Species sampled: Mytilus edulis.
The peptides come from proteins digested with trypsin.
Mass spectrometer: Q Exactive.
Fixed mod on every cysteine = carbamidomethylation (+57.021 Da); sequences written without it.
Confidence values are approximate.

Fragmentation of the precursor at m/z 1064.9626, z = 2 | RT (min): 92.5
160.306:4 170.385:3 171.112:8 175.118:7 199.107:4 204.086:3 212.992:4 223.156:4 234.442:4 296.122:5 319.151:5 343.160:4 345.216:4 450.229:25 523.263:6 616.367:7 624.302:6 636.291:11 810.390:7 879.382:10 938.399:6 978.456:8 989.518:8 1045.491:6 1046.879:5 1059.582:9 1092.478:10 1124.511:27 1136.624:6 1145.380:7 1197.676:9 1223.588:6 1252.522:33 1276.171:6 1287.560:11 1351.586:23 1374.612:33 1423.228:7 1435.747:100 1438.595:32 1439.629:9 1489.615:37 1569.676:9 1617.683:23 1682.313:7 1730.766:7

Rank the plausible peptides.
VFDPTMSVCNVENADSSTR - 99%

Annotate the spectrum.
1252.52 = y11, 1438.60 = y13, 450.23 = y4, 1351.59 = y12, 636.29 = y6, 879.38 = y8, 1092.48 = y10, 1569.68 = y14, 978.46 = y9, 175.12 = y1, 343.16 = NVE internal
Apparently also in the isolation window: AVNDLQDSYGQEWTYGQR, 2+, precursor 1065.48. Ions: 171.11 = b2, 523.26 = y4, 810.39 = y6, 1124.51 = y9, 1617.68 = y13, 1730.77 = y14